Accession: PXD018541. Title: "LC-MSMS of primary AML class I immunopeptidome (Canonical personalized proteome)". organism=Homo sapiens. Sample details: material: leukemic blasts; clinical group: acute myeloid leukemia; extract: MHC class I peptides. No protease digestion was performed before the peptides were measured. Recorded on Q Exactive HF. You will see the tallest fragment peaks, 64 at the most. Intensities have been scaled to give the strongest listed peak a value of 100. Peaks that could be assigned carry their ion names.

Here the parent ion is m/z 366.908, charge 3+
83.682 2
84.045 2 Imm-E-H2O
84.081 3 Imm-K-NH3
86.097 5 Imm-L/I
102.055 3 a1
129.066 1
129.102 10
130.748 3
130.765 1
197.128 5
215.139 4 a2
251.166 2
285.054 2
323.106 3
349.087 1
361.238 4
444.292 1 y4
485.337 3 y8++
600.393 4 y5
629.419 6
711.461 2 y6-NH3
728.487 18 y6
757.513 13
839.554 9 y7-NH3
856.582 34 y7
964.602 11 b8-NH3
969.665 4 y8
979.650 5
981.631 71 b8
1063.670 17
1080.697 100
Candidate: EIKKRGIRV, 0.99
Mods: none
Monoisotopic mass: 1097.7033 Da
Backbone bonds with an ion: 6 of 8
Organism: Homo sapiens
Order taken from the database: G6-R8